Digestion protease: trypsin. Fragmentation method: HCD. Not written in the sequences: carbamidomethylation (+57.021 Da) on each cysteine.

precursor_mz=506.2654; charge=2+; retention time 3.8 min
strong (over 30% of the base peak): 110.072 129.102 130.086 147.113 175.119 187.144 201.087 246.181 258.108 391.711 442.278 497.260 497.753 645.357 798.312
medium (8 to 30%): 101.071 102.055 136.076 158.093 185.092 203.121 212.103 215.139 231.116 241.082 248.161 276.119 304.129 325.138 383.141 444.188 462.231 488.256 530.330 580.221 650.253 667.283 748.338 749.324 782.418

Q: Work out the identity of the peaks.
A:
y1 +K 147.113
y2 +V 246.181
y5 +NAV 530.330
y6 +N(+0.98) 645.357
y7 +H 782.418
y7++ 391.711
b6 667.283
y1-H2O 129.102
y1-NH3 130.086
b2-H2O 212.103
b6-NH3 650.253
b6-H2O++ 325.138
b7-H2O 748.338
b7-NH3 749.324
a1 101.071
prec-H2O++ 497.260
prec-NH3++ 497.753
imm. H 110.072

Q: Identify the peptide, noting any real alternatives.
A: QTHN(+0.98)NAVVK, probability 98%